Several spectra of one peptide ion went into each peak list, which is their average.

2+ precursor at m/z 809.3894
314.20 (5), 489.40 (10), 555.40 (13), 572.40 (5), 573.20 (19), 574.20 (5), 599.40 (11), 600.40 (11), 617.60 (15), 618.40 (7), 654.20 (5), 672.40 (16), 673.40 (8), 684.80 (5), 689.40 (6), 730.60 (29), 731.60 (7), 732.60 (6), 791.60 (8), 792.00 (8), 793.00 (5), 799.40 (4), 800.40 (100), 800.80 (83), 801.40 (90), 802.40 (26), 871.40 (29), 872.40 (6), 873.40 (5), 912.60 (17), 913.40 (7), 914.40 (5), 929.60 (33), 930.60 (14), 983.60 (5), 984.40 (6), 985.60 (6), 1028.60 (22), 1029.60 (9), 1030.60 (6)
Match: QSDSGDVQALQNEVK
ID confidence: 99%
Formula: C65H108N20O28 | Calculated monoisotopic mass: 1616.7642 Da | Bond coverage: 5 of 14 | Order not shown by the fragments: Q1-D6, Q8-A9, N12-K15
Ions assigned:
m/z 314.20: b3-NH3
m/z 489.40: y4
m/z 573.20: b6-NH3
m/z 574.20: b6-NH3 13C
m/z 599.40: y5-H2O
m/z 617.60: y5
m/z 618.40: y5 13C
m/z 672.40: b7-NH3
m/z 673.40: b7-NH3 13C
m/z 689.40: b7
m/z 730.60: y6
m/z 731.60: y6 13C
m/z 799.40: b8-H2O
m/z 800.40: parent-H2O^2
m/z 871.40: b9-NH3
m/z 872.40: b9-NH3 13C
m/z 912.60: y8-NH3
m/z 913.40: y8-NH3 13C
m/z 929.60: y8
m/z 930.60: y8 13C
m/z 983.60: b10-H2O
m/z 984.40: b10-NH3
m/z 1028.60: y9
m/z 1029.60: y9 13C

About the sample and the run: Sampled organism(s): Danio rerio. Fragmentation: CID. The fragment scans are low resolution (about ±0.5 m/z).